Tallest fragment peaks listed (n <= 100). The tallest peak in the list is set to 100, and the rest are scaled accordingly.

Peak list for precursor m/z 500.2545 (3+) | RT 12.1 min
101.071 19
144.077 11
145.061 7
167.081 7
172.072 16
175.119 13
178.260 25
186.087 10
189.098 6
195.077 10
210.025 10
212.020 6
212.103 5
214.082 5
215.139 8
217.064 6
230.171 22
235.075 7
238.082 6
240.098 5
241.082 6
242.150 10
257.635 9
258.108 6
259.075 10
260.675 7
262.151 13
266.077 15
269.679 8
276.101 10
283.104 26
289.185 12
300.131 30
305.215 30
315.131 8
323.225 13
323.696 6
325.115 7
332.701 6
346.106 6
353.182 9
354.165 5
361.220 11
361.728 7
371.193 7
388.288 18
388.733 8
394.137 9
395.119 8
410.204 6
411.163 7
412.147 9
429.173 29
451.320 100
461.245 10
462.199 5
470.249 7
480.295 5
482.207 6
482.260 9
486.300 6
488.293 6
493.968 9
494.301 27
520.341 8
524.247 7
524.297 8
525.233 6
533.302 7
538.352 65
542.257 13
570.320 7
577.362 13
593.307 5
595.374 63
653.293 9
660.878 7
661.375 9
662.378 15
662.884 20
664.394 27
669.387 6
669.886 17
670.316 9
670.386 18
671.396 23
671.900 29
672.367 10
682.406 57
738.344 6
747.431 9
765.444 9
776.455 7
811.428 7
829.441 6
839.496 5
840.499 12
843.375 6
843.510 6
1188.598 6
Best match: NGQEIQM[Oxidation]SGSK[TMTpro]
Probability: 99%
Mods: oxidation on M7 and a TMTpro tag on K11 | Elemental formula: C54[13C]7H104N16[15N]2O23S | Monoisotopic mass: 1497.7418 Da | Precursor mass error: -0.1 ppm | Bonds covered: 9 of 10 | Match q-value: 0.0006 | Observed mass: 1497.742 Da | Residues whose order the peaks leave open: N1-G2
Ion assignments: {"451.320": "y1", "538.352": "y2", "269.679": "y2(2+)", "595.374": "y3", "682.406": "y4", "829.441": "y5", "172.072": "b2", "300.131": "b3", "429.173": "b4", "542.257": "b5", "670.316": "b6", "520.341": "y2-H2O", "260.675": "y2-H2O(2+)", "577.362": "y3-H2O", "289.185": "y3-H2O(2+)", "664.394": "y4-H2O", "332.701": "y4-H2O(2+)", "765.444": "y5-CH4SO", "811.428": "y5-H2O", "470.249": "y6-H2O(2+)", "283.104": "b3-NH3", "411.163": "b4-H2O", "412.147": "b4-NH3", "524.247": "b5-H2O", "525.233": "b5-NH3", "653.293": "b6-NH3", "144.077": "a2", "145.061": "int. SG", "186.087": "int. GQ", "217.064": "int. M[Oxidation]S-H2O", "235.075": "int. M[Oxidation]S", "240.098": "int. QE-H2O", "242.150": "int. IQ", "258.108": "int. QE", "276.101": "int. QM[Oxidation]", "315.131": "int. GQE", "353.182": "int. QEI-H2O", "371.193": "int. QEI", "101.071": "immonium Q", "305.215": "tag ion"}

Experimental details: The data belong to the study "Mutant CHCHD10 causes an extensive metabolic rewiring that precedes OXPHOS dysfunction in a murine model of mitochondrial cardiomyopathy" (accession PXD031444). Organism(s): Mus musculus. Experimental condition: material: heart. Digestion was done with trypsin. Acquired on Orbitrap Fusion Lumos with HCD.